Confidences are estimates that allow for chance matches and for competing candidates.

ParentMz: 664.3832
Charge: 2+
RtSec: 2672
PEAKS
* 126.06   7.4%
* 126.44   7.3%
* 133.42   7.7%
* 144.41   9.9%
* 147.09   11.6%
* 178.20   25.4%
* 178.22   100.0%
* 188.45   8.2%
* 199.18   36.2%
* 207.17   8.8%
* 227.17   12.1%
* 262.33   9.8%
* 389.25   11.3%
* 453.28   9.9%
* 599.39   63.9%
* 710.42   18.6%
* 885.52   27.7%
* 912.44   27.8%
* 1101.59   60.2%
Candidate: LLSESAQPLK[GG]K
Reliability: 0.85
Competing matches: anything else, 0.15
Formula: C58H102N16O19
Mass error: +0.9 ppm
Explained intensity: 50%
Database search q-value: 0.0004
Protein: Thioredoxin-related transmembrane protein 1 (TMX1, Q9H3N1)
Protein positions: 224-234
Organism: Homo sapiens
Measured neutral mass: 1326.752 Da
Stretches of unproven order: S3-E4, S5-Q7, P8-L9, K10-K11
Peak annotations: y2 389.25, y4 599.39, y7 885.52, y9 1101.59, b2 227.17, y5-NH3 710.42, a2 199.18

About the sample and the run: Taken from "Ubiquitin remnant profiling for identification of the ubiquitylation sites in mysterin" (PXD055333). Sample source (organism): Homo sapiens. Sample details: strain: HEK293T; material: cells; genotype: mysterin RING finger mutant (H4014N) overexpression; extract: K-ε-GG ubiquitin remnant peptide enrichment. The sample was digested using trypsin. Fragmentation was carried out by HCD, with Orbitrap Fusion Lumos as the instrument.